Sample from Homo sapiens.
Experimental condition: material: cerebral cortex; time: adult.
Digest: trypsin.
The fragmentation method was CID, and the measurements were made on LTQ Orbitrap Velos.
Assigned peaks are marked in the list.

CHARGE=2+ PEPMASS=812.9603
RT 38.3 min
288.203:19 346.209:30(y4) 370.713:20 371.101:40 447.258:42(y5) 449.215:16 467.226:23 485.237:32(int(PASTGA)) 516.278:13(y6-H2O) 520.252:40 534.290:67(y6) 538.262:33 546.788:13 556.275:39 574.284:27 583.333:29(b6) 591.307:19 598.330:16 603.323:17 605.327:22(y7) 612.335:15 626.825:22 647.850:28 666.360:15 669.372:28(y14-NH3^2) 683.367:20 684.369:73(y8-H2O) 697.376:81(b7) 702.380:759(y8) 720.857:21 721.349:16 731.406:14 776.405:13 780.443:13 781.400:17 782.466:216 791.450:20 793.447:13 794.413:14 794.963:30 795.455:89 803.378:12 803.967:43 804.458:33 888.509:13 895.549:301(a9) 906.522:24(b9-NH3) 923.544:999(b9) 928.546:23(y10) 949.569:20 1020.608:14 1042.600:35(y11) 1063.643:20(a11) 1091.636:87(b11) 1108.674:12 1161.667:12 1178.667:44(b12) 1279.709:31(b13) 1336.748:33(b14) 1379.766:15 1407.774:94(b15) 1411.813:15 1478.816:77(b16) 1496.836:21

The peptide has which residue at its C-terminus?
K, that is, lysine.

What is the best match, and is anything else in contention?
1. GRGALQNIIPASTGAAK	0.99

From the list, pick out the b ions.
b6, b7, b9, b11, b12, b13, b14, b15 and b16.

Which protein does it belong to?
Glyceraldehyde-3-phosphate dehydrogenase (GAPDH, P04406), residues 199 to 215.

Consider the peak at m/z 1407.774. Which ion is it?
m/z 1407.774 is identified as b15, representing the first 15 residues (GRGALQNIIPASTGA), charge 1+.

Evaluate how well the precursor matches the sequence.
The calculated value is m/z 812.9601, and the resulting error is +0.2 ppm.